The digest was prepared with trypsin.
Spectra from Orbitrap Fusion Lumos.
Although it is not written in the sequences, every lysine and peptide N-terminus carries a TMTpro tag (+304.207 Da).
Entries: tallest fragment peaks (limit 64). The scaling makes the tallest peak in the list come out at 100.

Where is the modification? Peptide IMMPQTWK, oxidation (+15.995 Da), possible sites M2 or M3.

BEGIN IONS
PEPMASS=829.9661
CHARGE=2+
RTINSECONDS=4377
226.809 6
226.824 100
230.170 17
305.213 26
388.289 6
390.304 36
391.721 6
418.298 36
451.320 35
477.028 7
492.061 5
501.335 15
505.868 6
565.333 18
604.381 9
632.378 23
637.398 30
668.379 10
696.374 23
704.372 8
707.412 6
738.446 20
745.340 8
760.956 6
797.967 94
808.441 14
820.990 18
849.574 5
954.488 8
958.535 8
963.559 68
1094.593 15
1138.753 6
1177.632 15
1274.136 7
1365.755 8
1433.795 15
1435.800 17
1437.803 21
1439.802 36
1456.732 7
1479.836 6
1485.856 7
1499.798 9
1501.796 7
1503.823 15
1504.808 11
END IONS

The ions b2 at 565.333 and y6 at 1094.593 fit M2 and not M3. Modification site M2, peptide IM[Oxidation]MPQTWK.

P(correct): 0.99
Fragment matches: 305.213: cleaved tag | 390.304: a1 | 418.298: b1 | 451.320: y1 | 501.335: b2-CH4SO | 565.333: b2 | 632.378: b3-CH4SO | 637.398: y2 | 668.379: a3 | 696.374: b3 | 738.446: y3 | 797.967: p-CH4SO++ | 958.535: b6-CH4SO | 963.559: y5 | 1094.593: y6 | 1177.632: y7-CH4SO